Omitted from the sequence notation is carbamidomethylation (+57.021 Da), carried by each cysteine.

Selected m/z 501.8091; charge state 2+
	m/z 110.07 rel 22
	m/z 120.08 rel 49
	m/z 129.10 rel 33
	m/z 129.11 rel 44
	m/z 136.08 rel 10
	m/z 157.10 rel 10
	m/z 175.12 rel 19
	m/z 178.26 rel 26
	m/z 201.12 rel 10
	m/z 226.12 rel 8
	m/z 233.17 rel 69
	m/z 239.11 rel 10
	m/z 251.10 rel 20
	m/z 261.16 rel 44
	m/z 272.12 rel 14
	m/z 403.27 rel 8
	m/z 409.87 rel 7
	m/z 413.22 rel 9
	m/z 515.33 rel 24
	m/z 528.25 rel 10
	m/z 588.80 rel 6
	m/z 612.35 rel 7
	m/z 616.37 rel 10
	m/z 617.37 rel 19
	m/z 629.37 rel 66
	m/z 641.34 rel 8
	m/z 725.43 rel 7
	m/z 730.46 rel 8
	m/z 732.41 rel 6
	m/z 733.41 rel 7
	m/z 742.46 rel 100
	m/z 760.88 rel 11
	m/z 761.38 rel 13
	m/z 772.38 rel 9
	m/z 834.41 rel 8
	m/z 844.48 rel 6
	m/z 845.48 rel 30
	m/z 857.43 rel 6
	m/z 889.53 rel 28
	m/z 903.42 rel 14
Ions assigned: 175.12 [y1 +R]; 515.33 [y5]; 629.37 [y6 +N]; 742.46 [y7 +I]; 889.53 [y8 +F]; 261.16 [b2 +IF]; 612.35 [y6-NH3]; 725.43 [y7-NH3]; 233.17 [a2]; 120.08 [imm F]
Best candidate: IFINGAVLR - firm
PTMs: none
Calculated monoisotopic mass: 1001.6022 Da
Matched intensity: 51%
Organism: Rhizobium etli
Residues the ladder does not order: G5-L8
Likely also present: DYPGAVMMITHDR/3 at m/z 502.57, with 528.25 [y4]; 641.34 [y5]; 772.38 [y6]; 903.42 [y7]

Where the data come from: In terms of species, the sample is from Rhizobium etli CFN 42. Cleaved with trypsin. Instrument = LTQ; fragmentation = HCD.